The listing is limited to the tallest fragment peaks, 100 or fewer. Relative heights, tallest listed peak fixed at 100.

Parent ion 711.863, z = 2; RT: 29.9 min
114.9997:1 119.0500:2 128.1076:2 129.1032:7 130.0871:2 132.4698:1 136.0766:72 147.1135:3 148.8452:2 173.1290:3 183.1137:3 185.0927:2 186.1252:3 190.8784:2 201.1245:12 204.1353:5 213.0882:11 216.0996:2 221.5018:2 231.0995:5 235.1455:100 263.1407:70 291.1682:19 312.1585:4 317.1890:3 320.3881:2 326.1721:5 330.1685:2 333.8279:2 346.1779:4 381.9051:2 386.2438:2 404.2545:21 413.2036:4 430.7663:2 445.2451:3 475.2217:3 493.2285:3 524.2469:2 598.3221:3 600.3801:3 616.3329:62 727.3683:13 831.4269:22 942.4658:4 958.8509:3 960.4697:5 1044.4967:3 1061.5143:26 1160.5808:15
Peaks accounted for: 147.1135 [y1] | 204.1353 [y2] | 291.1682 [y3] | 404.2545 [y4] | 616.3329 [y6] | 831.4269 [y8] | 960.4697 [y9] | 1061.5143 [y10] | 1160.5808 [y11] | 263.1407 [b2] | 129.1032 [y1-18] | 130.0871 [y1-17] | 186.1252 [y2-18] | 386.2438 [y4-18] | 598.3221 [y6-18] | 727.3683 [y7-17] | 942.4658 [y9-18] | 1044.4967 [y10-17] | 445.2451 [b4-18] | 235.1455 [a2] | 173.1290 [int VT-28] | 183.1137 [int VT-18] | 185.0927 [int PD-28] | 201.1245 [int VT] | 213.0882 [int PD] | 216.0996 [int SQ] | 231.0995 [int TE] | 312.1585 [int VTE-18] | 326.1721 [int PDL] | 330.1685 [int VTE] | 413.2036 [int PDLS] | 493.2285 [int YVTE] | 136.0766 [Imm-Y]
Likeliest peptide: VYVTESQPDLSGK - 0.99
Modified residues: none
Molecular formula: C62H99N15O23
Bond coverage: 9 of 12
Source protein: Translation initiation factor eIF2B subunit alpha (EIF2B1, Q14232)
Neutral mass: 1421.711 Da

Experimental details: Organism(s): Homo sapiens. Fragmentation by HCD.